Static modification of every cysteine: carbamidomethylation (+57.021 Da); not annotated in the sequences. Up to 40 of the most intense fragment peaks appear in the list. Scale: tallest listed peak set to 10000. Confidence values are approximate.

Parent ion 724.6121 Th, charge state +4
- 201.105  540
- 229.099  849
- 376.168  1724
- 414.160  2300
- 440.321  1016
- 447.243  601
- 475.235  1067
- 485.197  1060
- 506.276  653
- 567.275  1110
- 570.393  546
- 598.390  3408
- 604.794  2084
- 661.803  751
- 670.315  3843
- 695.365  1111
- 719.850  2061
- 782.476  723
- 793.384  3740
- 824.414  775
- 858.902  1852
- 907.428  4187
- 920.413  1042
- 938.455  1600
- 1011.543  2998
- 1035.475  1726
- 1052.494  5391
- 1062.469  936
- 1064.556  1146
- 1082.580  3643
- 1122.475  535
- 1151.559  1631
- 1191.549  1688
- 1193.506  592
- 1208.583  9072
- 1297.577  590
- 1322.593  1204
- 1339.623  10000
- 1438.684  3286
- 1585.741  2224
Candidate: KVVISAPSNDAPMFVMGVNNEKYDAAK (prob. 0.99)
Modifications: none; Precursor mass error: -3.9 ppm; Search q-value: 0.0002; Measured neutral mass: 2894.419 Da; Order not shown by the fragments: K1-I4, S5-A6, P7-S8, N9-D10, Y23-K27
Annotation: int. PM-CO 201.105, int. PM 229.099, int. PMF 376.168, int. PSND 414.160, b4 440.321, int. PMFV 475.235, int. PSNDA 485.197, b10++ 506.276, y5 567.275, a6 570.393, b6 598.390, y11++ 604.794, y12-NH3++ 661.803, y12++ 670.315, y6 695.365, y13++ 719.850, b8 782.476, y14++ 793.384, y7 824.414, y15++ 858.902, y16++ 907.428, y8 938.455, b10 1011.543, y9-NH3 1035.475, y9 1052.494, b11-H2O 1064.556, b11 1082.580, y10 1151.559, y11-NH3 1191.549, y11 1208.583, y12-NH3 1322.593, y12 1339.623, y13 1438.684

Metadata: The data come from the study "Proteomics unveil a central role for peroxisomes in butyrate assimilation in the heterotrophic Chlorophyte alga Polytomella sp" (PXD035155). organism=Polytomella sp. SAG 198.80. The protease here was trypsin. Instrument | Q Exactive HF.